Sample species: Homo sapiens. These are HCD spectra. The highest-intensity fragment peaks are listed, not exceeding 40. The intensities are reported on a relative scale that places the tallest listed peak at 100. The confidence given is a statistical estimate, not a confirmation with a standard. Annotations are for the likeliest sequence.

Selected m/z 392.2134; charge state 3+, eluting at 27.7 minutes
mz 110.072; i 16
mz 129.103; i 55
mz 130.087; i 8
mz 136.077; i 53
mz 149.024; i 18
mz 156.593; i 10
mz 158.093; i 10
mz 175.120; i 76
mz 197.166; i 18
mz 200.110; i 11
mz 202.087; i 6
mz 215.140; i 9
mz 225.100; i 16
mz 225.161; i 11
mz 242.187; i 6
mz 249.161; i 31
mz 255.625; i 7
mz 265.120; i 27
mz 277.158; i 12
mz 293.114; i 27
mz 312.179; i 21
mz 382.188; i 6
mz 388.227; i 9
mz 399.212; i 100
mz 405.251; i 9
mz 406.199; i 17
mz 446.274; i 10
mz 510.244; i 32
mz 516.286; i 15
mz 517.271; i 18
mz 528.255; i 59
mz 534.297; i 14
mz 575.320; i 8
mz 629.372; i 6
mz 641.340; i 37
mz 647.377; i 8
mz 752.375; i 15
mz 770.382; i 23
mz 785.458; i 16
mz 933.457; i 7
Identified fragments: 399.212 y3; 175.120 y1; 528.255 y4; 136.077 immonium Y; 641.340 y5; 510.244 y4-H2O; 249.161 int LY-CO; 293.114 int YE; 265.120 int YE-CO; 770.382 y6; 312.179 y2; 517.271 b4-NH3; 406.199 int LYE; 110.072 immonium H; 225.100 int SH; 752.375 y6-H2O; 516.286 b4-H2O; 534.297 b4; 277.158 int LY; 225.161 b2-NH3; 200.110 y3 2+; 156.593 y2 2+; 158.093 y1-NH3; 388.227 b3-NH3; 405.251 b3; 647.377 b5; 255.625 y4-H2O 2+; 382.188 y3-NH3; 629.372 b5-H2O; 242.187 b2
Sequences that fit:
#1 KLYELESHR | 99%
Chemical formula: C52H83N15O16
Calculated mass: 1173.6142 Da
Mass error: +3.5 ppm
Taxon: Homo sapiens
Neutral mass: 1173.618 Da